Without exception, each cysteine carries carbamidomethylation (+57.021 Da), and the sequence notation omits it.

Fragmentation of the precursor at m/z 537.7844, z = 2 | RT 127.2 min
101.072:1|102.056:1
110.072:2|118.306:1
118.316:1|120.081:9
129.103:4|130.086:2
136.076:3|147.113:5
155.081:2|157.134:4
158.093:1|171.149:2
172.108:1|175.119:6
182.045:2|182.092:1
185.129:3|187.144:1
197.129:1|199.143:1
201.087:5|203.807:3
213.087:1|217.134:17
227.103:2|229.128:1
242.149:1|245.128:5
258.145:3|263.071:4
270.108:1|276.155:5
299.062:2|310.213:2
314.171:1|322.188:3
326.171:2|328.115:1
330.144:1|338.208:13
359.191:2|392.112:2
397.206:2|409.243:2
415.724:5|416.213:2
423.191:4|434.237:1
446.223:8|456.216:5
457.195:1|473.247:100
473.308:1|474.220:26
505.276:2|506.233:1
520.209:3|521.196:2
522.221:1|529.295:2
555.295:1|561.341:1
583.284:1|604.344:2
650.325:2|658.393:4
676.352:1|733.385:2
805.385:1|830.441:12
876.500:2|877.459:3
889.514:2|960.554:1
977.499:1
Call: PFPEVAWTK (0.95)
Mods: none | Elemental formula: C53H75N11O13 | Matched intensity: 20% | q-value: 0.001 | Protein match: Titin (TTN, Q8WZ42) | Organism: Homo sapiens | Order taken from the database: W7-T8
Ion assignments: 147.113: y1+, 434.237: y3+, 505.276: y4+, 604.344: y5+, 733.385: y6+, 830.441: y7+, 415.724: y7++, 977.499: y8+, 245.128: b2+, 129.103: y1-H2O+, 130.086: y1-NH3+, 217.134: a2+, 102.056: immonium E, 120.081: immonium F

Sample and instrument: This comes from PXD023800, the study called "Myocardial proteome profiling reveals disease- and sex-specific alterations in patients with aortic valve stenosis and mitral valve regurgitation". Sample organism: Homo sapiens. Sample conditions: run type: pooled QC; method: Q Exactive HF-X, label-free data-dependent acquisition, unfractionated. The peptides result from digestion with trypsin. Fragmentation technique: HCD.